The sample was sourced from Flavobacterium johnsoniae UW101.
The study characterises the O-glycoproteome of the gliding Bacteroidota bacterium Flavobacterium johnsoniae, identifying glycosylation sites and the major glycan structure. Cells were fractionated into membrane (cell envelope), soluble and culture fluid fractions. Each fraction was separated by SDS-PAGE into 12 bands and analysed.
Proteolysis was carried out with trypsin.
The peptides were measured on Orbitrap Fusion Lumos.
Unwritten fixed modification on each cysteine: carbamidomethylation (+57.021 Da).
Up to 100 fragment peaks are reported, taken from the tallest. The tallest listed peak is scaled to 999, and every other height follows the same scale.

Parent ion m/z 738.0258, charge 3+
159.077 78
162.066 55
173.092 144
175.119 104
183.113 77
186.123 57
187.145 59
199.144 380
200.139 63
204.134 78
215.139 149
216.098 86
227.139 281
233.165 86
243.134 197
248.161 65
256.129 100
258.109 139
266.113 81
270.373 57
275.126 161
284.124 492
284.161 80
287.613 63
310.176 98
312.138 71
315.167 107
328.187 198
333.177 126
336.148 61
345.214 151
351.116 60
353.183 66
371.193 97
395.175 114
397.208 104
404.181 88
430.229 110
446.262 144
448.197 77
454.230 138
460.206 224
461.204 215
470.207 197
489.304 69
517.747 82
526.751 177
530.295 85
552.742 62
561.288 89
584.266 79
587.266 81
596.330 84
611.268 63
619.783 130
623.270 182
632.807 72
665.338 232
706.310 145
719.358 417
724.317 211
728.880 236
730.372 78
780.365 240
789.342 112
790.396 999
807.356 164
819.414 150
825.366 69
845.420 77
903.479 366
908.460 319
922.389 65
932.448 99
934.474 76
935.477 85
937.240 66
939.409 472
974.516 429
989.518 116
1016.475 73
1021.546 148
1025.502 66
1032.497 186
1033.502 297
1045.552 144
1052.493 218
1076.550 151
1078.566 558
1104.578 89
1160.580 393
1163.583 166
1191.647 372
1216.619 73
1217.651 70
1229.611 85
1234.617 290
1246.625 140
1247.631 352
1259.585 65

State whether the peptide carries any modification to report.
Yes, the peptide bears deamidation on N10.

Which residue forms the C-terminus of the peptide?
K, lysine.

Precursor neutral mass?
It is 2211.056 Da, since (m/z − 1.00728) × 3 gives that value.

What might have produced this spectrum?
HHNAYTTNLN(deam)AAIAGTDLEGK 99%

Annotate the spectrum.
{"159.077": "int. GT", "186.123": "y2-H2O", "204.134": "y2", "215.139": "int. LE-CO", "216.098": "int. TN", "243.134": "int. LE", "258.109": "int. N(deam)AA", "275.126": "b2", "312.138": "b5++", "315.167": "y3-H2O", "333.177": "y3", "371.193": "int. LN(deam)AA", "404.181": "b7-H2O++", "430.229": "int. TTNL", "446.262": "y4", "460.206": "b4", "461.204": "b8-H2O++", "470.207": "b8++", "517.747": "b9-H2O++", "526.751": "b9++", "561.288": "y5", "584.266": "b10++", "611.268": "b11-NH3++", "619.783": "b11++", "623.270": "b5", "706.310": "b6-H2O", "719.358": "y7", "724.317": "b6", "790.396": "y8", "807.356": "b7-H2O", "825.366": "b7", "903.479": "y9", "922.389": "b8-NH3", "939.409": "b8", "974.516": "y10", "1045.552": "y11", "1052.493": "b9", "1160.580": "y12"}